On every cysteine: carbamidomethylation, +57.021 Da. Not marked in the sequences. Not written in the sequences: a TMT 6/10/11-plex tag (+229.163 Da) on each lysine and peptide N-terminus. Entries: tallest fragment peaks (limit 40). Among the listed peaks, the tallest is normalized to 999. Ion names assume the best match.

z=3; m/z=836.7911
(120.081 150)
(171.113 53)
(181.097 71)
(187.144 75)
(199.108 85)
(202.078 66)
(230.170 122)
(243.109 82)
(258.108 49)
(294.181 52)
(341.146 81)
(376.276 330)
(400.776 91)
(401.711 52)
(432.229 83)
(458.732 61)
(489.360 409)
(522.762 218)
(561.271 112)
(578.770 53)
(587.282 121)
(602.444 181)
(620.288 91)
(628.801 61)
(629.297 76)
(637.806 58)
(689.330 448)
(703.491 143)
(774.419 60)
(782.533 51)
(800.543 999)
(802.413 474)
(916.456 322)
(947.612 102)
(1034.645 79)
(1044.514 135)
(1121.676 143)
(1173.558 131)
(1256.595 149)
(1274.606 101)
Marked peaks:
mz,ion
376.276,y1 +K
489.360,y2 +L
602.444,y3 +I
703.491,y4 +T
800.543,y5 +P
400.776,y5(2+)
947.612,y6 +F
1034.645,y7 +S
1121.676,y8 +S
432.229,b2 +SD
561.271,b3 +E
689.330,b4 +Q
802.413,b5 +L
916.456,b6 +N
1044.514,b7 +Q
1173.558,b8 +E
1274.606,b9 +T
782.533,y5-H2O
1256.595,b9-H2O
774.419,a5
171.113,internal PT-CO
181.097,internal PT-H2O
199.108,internal PT
243.109,internal NQ
258.108,internal EQ
120.081,imm. F
230.170,cleaved tag
Best candidate: SDEQLNQETISSFPTILK (0.99)
Chemical formula: C105[13C]8H184N24[15N]2O37; Theoretical neutral mass: 2507.3525 Da; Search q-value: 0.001; Order taken from the database: S1-D2

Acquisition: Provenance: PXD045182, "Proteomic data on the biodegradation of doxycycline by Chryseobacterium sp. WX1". Sample source (organism): Chryseobacterium sp. P567. Experimental condition: strain: WX1; material: cells; time: 24 h; medium: doxycycline degradation medium. Proteins were digested with trypsin. Spectra were recorded on Orbitrap Exploris 480 using HCD fragmentation.